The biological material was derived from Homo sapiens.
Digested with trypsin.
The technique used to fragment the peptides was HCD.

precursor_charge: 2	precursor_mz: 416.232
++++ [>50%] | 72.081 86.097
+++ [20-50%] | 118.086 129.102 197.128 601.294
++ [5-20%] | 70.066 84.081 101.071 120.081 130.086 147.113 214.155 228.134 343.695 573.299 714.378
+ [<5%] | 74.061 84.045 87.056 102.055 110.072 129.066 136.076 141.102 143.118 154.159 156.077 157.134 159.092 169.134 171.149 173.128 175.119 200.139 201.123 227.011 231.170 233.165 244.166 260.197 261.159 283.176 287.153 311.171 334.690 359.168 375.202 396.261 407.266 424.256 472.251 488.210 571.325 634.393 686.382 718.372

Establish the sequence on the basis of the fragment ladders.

The precursor ion (m/z 416.232, charge 2+) has a neutral mass of 830.449 Da.

y series, reading in from the C-terminus, initial value water plus a proton (19.018):
y1 118.086: +99.068 = V
y2 231.170: +113.084 = L/I
y? 718.372: +487.202 = residues not identified by this step
Gap from the last y ion to MH+: 113.08 = L/I

b series, N-terminal residue first, counted from a proton (1.007):
b2 201.123: +200.116 = tentatively L/I + S, or T + V, order unknown
b4 472.251: +271.128 = tentatively D + R, order unknown
b5 601.294: +129.043 = E
b6 714.378: +113.084 = L/I
What remains between the final b ion and the whole peptide (MH+, less water)? 99.07 = V

Across the two ladders, b 201.123 to the complement of y 718.372: 87.03 = S

Result: LS(271.128 Da)ELV, incomplete where a mass is shown. L stands for leucine or isoleucine, which have the same mass.

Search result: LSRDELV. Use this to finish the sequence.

RD weighs 271.128, for the gap of 271.128.
Peptide mass: 830.450 Da (calculated).

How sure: 0.90
Interpreted peaks:
| m/z | ion |
|---|---|
| 118.086 | y1 |
| 231.170 | y2 |
| 718.372 | y6 |
| 201.123 | b2 |
| 472.251 | b4 |
| 601.294 | b5 |
| 714.378 | b6 |
| 173.128 | a2 |
| 573.299 | a5 |
| 686.382 | a6 |
| 359.168 | int(SRD) |
| 488.210 | int(SRDE) |
| 72.081 | imm V |
| 84.045 | imm E-H2O |
| 86.097 | imm L/I |
| 102.055 | imm E |